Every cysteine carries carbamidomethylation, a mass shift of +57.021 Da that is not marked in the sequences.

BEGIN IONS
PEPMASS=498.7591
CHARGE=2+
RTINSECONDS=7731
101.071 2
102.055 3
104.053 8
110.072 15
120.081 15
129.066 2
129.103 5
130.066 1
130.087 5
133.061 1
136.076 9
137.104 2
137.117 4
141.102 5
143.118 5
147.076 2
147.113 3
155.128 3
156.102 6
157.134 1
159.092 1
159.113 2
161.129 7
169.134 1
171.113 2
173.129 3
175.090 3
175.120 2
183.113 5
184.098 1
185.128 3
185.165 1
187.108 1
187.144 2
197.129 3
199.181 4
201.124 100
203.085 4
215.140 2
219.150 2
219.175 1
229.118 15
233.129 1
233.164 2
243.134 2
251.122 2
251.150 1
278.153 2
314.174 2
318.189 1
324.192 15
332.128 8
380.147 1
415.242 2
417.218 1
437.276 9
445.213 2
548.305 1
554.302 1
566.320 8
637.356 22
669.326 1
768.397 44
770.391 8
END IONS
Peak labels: 147.113 -> y1 +K; 566.320 -> y5; 637.356 -> y6 +A; 768.397 -> y7 +M; 229.118 -> b2 +EV; 130.087 -> y1-NH3; 187.108 -> y2-NH3; 102.055 -> a1; 201.124 -> a2; 104.053 -> imm(M); 136.076 -> imm(Y)
Assignment: EVMAAYKGK
Chance of being right: 75%
Other candidates: nothing close

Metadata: Sample: Homo sapiens. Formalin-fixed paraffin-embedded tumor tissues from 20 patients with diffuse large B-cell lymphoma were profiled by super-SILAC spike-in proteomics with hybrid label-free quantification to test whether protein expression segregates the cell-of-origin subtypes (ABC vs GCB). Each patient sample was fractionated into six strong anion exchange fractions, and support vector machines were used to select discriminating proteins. Enzyme: trypsin. Spectra were acquired by HCD fragmentation.